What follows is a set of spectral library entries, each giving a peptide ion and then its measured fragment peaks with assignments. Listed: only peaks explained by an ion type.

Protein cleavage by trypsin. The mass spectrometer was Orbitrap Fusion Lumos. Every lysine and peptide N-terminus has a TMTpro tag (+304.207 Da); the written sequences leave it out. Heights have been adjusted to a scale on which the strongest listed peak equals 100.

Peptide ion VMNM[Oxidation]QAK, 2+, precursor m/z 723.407
1042.531,3 y6+
995.501,3 b6+
978.535,12 y6-CH4SO+
931.501,7 b6-CH4SO+
924.462,4 b5+
911.494,4 y5+
860.459,7 b5-CH4SO+
847.497,6 y5-CH4SO+
797.451,2 y4+
796.400,2 b4+
733.455,5 y4-CH4SO+
732.404,4 b4-CH4SO+
714.894,3 parent-NH3++
691.409,100 parent-CH4SO++
650.414,4 y3+
649.366,11 b3+
633.388,3 y3-NH3+
621.373,7 a3+
535.321,10 b2+
522.357,8 y2+
451.320,16 y1+
404.283,23 b1+
376.288,12 a1+
305.214,11 cleaved tag
Posterior probability: 99%

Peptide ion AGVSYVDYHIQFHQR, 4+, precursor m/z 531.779
1342.672,2 y10+
1243.598,8 y9+
1128.563,5 y8+
965.505,18 y7+
948.483,2 y7-NH3+
828.446,49 y6+
811.419,5 y6-NH3+
796.881,6 y12++
782.438,6 b5+
764.428,3 b5-H2O+
754.441,2 a5+
753.368,5 y11++
715.362,54 y5+
698.337,7 y5-NH3+
671.835,19 y10++
622.301,24 y9++
619.373,28 b4+
601.363,19 b4-H2O+
591.377,3 a4+
587.304,18 y4+
564.787,23 y8++
529.238,4 int DYHI
515.224,8 int VDYH
504.346,18 a3+
483.256,25 y7++
440.236,14 y3+
433.273,100 b2+
416.156,16 int DYH
378.166,6 int YVD
376.252,21 b1+
348.257,3 a1+
305.214,4 cleaved tag
303.177,7 y2+
301.129,12 int YH
273.134,3 int YH-CO
263.139,2 int YV
251.150,5 int HI
251.102,11 int SY
235.144,7 int YV-CO
223.155,6 int HI-CO
223.107,27 int SY-CO
175.119,7 y1+
136.075,46 imm(Y)
110.071,16 imm(H)
Posterior probability: 99%

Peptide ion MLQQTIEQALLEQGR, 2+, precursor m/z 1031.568
1702.937,9 b12+
1626.878,72 y14+
1513.789,60 y13+
1496.769,20 y13-NH3+
1460.808,17 b10+
1385.733,53 y12+
1347.722,26 b9+
1276.687,19 b8+
1257.676,77 y11+
1156.629,33 y10+
1148.626,26 b7+
1043.538,43 y9+
1023.054,72 parent-NH3++
1022.557,19 parent-H2O++
1019.585,29 b6+
914.505,55 y8+
906.503,37 b5+
897.478,10 y8-NH3+
896.494,8 y8-H2O+
888.492,12 b5-H2O+
878.502,9 a5+
805.454,42 b4+
786.447,29 y7+
777.456,10 a4+
715.408,19 y6+
677.395,47 b3+
602.325,28 y5+
549.337,71 b2+
521.342,7 a2+
489.242,30 y4+
436.254,100 b1+
408.259,29 a1+
360.197,47 y3+
305.214,24 cleaved tag
232.140,8 y2+
175.118,12 y1+
Posterior probability: 99%

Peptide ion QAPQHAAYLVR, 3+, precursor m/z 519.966
1125.614,9 y10+
1054.578,27 y9+
1037.551,3 y9-NH3+
957.525,9 y8+
940.498,12 y8-NH3+
829.467,45 y7+
812.440,3 y7-NH3+
729.421,54 b4+
701.430,14 a4+
692.409,87 y6+
675.383,2 y6-NH3+
668.311,2 int PQHAAY
621.371,53 y5+
601.363,3 b3+
586.312,5 b8++
550.335,15 y4+
527.791,7 y9++
514.291,5 parent-NH3+++
504.781,18 b7++
504.310,100 b2+
476.316,9 a2+
469.262,15 b6++
433.744,21 b5++
433.273,55 b1+
425.232,4 b5-NH3++
415.237,21 y7++
405.278,6 a1+
387.270,6 y3+
348.191,4 int AYL
306.144,8 int AAY
257.161,6 y2-NH3+
235.107,3 int AY
226.118,7 int PQ
209.103,7 int HA
175.119,19 y1+
110.071,46 imm(H)
Posterior probability: 99%